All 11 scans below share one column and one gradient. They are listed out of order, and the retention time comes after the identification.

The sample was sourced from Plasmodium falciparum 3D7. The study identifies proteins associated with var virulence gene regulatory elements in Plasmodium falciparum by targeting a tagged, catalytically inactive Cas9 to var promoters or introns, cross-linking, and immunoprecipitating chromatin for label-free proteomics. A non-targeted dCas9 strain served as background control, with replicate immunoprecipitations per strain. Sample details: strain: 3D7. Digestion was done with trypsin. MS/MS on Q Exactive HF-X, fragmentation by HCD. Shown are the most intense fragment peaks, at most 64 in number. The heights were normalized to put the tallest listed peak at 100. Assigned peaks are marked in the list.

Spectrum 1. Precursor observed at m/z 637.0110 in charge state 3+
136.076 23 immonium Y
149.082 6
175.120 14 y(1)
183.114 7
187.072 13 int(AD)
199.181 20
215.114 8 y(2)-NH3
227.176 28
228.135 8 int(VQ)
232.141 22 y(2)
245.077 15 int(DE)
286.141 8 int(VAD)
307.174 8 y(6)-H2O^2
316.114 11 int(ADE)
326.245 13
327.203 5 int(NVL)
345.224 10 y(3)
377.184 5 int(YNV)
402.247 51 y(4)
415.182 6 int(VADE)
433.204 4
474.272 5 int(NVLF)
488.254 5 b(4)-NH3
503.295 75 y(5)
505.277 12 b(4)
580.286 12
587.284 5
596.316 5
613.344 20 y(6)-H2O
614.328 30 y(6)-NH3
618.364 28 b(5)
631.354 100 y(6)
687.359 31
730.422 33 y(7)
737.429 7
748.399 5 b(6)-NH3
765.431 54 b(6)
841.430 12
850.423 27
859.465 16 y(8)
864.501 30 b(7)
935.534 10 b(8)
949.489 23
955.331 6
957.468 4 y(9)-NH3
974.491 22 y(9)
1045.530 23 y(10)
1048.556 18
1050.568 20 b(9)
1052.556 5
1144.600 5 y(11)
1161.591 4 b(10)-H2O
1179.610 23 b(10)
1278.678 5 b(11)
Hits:
1. KYNVLFVADEVQTGLGR - high
Elution time: 68.7 minutes

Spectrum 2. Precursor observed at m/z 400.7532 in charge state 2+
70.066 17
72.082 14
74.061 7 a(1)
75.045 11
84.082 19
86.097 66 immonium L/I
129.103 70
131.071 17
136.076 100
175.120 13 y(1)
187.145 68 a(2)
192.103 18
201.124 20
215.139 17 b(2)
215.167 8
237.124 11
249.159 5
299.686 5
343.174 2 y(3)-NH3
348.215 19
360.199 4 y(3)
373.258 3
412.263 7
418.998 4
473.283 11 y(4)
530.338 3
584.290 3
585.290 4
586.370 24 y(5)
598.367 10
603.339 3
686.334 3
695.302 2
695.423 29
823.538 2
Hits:
1. TLLLNAR - fairly high
Elution time: 38.8 minutes

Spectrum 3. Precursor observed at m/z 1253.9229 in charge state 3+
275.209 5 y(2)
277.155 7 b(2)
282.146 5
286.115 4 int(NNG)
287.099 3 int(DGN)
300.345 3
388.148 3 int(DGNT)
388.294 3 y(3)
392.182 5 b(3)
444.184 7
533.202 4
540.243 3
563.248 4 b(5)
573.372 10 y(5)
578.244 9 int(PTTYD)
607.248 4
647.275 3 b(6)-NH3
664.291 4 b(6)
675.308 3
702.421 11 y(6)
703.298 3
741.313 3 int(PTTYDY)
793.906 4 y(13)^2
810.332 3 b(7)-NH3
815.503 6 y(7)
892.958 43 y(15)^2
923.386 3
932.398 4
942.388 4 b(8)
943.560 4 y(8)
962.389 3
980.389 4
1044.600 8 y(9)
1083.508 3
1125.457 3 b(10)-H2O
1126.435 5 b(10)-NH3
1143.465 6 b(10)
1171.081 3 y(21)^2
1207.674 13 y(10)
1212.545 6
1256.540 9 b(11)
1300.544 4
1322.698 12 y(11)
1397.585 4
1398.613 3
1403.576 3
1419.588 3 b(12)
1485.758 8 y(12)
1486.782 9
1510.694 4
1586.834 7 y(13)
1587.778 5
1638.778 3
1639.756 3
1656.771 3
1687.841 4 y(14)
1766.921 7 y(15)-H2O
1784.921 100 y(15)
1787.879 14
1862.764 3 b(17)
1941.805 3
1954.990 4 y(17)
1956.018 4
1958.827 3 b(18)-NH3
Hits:
1. YIDGNTYDSNIYSANNGIPTTYDYTQIEGQLKK - high
Elution time: 75.2 minutes

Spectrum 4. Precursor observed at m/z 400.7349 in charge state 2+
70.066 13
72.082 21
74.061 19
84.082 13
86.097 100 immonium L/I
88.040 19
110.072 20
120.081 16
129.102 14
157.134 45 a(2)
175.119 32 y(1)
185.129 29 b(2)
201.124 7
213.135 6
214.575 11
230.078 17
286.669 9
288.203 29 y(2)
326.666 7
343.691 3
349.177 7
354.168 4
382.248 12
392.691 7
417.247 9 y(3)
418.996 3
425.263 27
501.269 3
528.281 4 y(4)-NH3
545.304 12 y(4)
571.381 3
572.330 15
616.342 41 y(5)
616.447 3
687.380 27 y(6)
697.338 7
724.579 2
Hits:
1. LAAQELR - high
Elution time: 27.3 minutes

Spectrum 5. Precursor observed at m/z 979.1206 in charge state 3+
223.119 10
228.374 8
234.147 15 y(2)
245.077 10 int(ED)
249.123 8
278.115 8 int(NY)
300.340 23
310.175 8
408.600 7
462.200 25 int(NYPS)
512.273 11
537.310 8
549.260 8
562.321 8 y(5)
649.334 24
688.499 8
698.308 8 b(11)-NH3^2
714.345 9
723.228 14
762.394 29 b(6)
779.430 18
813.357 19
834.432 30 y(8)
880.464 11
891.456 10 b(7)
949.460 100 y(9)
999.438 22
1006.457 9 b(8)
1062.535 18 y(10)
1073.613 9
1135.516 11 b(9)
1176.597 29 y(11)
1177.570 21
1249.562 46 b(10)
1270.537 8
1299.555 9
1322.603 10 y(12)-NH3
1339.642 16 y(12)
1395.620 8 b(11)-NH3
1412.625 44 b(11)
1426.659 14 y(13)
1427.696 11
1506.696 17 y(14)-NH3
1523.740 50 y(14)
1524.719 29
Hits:
1. KEDLYIEDENYPSYNIDANSNTLSK - high
Elution time: 63.2 minutes

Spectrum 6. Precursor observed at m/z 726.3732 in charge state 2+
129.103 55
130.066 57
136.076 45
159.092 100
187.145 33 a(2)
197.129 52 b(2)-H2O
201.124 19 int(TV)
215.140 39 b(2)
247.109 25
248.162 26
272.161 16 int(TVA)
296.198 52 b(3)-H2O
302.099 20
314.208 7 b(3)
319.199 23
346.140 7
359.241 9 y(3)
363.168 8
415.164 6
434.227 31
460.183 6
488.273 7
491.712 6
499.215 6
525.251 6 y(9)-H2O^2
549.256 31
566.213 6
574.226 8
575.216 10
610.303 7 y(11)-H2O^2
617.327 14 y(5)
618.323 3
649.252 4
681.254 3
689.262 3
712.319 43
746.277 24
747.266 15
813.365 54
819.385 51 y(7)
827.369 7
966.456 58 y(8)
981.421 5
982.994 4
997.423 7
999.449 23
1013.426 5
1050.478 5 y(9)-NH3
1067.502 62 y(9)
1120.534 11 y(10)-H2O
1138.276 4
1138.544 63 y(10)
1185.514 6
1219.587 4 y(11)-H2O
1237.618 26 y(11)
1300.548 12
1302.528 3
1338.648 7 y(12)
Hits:
1. ITVATFSDEEAIR - high
Elution time: 59.2 minutes

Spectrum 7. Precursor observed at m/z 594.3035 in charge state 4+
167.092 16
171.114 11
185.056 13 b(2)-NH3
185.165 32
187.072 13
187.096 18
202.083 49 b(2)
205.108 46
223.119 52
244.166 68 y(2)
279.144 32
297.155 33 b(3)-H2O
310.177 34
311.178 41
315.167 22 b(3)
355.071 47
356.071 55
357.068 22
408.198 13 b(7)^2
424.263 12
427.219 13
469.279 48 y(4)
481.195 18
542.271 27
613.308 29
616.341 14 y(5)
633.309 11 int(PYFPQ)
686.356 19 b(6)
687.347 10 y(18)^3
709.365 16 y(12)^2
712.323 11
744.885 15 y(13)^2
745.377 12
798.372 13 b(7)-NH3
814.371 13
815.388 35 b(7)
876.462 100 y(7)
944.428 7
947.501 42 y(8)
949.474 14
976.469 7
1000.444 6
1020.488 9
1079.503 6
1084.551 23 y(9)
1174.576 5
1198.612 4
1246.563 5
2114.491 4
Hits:
1. SNLKENEAAGYIHAPYFPQPK - high
Elution time: 51.8 minutes

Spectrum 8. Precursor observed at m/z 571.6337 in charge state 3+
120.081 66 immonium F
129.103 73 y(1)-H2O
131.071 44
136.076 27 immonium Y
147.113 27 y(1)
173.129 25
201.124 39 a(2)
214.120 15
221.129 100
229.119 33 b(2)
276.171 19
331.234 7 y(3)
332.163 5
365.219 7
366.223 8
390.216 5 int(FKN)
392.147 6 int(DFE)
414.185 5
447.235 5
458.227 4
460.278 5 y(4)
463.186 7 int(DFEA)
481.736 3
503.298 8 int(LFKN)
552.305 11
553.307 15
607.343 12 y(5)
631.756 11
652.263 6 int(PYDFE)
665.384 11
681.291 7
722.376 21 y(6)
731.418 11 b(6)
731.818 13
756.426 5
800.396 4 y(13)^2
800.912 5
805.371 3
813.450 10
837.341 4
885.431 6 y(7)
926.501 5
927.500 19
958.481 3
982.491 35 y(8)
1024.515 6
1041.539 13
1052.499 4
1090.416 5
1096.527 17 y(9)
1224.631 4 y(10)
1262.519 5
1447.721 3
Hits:
1. IDLFKNPYDFEAIK - high
Elution time: 74.4 minutes

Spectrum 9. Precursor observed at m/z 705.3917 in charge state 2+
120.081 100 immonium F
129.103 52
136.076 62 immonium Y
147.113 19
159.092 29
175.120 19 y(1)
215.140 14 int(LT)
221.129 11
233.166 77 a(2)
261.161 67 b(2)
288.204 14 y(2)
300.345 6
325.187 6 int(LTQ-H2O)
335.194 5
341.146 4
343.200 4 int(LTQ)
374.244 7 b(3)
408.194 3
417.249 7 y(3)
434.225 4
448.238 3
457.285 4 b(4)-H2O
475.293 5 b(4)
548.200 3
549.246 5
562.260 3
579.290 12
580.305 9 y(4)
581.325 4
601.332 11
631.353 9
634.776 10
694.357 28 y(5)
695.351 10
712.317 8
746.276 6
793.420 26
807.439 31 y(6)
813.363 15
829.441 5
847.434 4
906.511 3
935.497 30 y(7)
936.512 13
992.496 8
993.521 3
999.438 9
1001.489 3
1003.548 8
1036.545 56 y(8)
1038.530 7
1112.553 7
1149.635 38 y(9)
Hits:
1. FLLTQINYELR - high
Elution time: 76.3 minutes

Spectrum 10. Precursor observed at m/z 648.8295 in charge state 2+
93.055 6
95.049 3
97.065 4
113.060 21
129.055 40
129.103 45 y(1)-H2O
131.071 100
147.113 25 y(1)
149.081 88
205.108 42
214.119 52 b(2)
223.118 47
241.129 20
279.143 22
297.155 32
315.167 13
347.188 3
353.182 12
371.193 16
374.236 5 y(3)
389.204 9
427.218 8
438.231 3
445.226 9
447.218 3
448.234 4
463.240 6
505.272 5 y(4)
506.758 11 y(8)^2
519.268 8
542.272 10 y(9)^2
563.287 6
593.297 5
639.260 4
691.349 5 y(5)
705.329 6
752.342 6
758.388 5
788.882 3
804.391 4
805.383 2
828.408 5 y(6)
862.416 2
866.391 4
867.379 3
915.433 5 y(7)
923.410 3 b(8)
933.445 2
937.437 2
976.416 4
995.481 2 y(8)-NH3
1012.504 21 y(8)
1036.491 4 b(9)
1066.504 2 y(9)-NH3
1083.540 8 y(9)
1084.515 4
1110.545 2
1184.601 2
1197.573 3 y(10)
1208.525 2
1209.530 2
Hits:
1. VNAPSHWMLNK - high
Elution time: 38.4 minutes

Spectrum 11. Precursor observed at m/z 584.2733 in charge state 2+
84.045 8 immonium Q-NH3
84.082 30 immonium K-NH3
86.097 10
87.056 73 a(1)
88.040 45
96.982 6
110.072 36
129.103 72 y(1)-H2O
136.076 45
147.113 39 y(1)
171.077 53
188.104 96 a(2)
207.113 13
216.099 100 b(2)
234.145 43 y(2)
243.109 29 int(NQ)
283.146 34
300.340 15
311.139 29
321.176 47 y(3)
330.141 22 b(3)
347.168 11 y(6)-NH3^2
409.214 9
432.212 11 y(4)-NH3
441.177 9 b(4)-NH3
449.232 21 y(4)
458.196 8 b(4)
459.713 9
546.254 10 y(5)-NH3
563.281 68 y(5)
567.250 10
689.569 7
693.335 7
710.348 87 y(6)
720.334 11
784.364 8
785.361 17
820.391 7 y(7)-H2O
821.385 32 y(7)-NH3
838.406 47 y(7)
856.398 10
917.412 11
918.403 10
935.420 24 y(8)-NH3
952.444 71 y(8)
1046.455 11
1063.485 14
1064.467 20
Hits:
1. NTNQFNQSSK - high
Elution time: 18.6 minutes